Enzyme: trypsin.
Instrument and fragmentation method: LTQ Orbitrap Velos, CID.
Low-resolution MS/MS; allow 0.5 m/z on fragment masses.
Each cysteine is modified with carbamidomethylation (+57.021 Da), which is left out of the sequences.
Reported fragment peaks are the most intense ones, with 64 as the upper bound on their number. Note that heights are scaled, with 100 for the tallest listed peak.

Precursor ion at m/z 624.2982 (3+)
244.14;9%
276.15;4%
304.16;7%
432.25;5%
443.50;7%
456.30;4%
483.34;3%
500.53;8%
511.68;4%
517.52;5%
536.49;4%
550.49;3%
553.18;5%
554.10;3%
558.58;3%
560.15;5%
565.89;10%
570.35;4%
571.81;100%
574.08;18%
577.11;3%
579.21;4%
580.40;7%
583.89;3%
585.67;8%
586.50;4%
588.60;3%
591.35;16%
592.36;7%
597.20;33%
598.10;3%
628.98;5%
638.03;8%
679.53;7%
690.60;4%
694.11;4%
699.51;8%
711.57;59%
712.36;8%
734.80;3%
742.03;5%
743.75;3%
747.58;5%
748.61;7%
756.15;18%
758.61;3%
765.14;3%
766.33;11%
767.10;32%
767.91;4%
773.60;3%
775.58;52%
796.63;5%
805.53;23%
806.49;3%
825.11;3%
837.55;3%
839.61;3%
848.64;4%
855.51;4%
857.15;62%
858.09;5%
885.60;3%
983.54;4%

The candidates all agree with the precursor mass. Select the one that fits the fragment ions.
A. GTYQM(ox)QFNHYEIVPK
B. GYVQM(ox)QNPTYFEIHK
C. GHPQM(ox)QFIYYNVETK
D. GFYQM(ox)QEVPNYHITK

Final answer: A, GTYQM(ox)QFNHYEIVPK. Matched b and y ions by option: 14 for A, 3 for B, 3 for C and 3 for D.

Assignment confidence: secure, 99%
Fragment ions:
244.14 y(2)
304.16 b(3)-H2O
432.25 b(4)-H2O
443.50 y(7) 2+
456.30 y(4)
500.53 y(8) 2+
571.81 y(13) 3+
574.08 y(9) 2+
597.20 b(5)
598.10 b(5) isotope
638.03 y(10) 2+
711.57 y(11) 2+
748.61 y(6)
756.15 b(12)-H2O 2+
766.33 y(12)-H2O 2+
775.58 y(12) 2+
805.53 b(13)-H2O 2+
857.15 y(13) 2+
885.60 y(7)